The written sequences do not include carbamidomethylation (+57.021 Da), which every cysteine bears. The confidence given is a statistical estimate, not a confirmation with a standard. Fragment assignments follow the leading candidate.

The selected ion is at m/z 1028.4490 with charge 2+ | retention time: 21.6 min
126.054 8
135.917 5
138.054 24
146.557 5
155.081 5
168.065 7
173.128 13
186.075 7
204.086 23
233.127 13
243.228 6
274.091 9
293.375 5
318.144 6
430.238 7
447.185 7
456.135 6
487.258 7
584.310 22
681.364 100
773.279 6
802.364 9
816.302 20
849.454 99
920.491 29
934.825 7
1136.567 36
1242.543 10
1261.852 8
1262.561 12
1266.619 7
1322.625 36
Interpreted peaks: 430.238 y4, 487.258 y5 +G, 584.310 y6 +P, 681.364 y7 +P, 849.454 y9 +PA, 920.491 y10 +A, 1136.567 y12 +SE, 1322.625 y14 +GE, 456.135 b5-H2O, 155.081 internal GP, 318.144 internal GPY, 447.185 internal PYGE
Match: EDDGGPYGESEAPAPPGPGTR
Probability correct: 90%
Other candidates: nothing close
Mods: none
Elemental formula: C86H126N24O35
Precursor error: +0.8 ppm
Explained intensity: 64%
From protein: Latent-transforming growth factor beta-binding protein 4 (LTBP4, Q8N2S1)
Position in protein: 1477-1497
Observed mass: 2054.883 Da
Residues the ladder does not order: E1-Y7, G8-E9, S10-E11, P13-A14, P18-R21

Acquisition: Taxonomy: Homo sapiens. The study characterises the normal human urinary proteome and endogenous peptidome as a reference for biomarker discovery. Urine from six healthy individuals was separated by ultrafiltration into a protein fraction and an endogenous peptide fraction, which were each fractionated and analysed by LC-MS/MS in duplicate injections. Experimental condition: material: urine; clinical group: healthy; extract: protein fraction (ultrafiltration retentate, digested); fraction: fraction 3-5; method: LC-MS/MS, Q Exactive. Fragmentation by HCD.